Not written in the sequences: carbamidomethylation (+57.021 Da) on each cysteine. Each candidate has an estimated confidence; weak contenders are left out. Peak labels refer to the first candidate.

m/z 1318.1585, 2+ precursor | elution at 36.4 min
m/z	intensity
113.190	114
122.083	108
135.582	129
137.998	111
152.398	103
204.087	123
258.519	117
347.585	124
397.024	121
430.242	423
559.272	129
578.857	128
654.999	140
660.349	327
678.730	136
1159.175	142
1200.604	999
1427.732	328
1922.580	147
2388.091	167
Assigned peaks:
y4: 430.242
y6: 660.349
y11: 1200.604
y13: 1427.732
b5: 559.272
Candidate sequences:
  DKLSDSAYQSINIPVTQDMVPSAR (60%)
Observed mass: 2634.302 Da

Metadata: The protease here was trypsin. Note that the instrument was Q Exactive.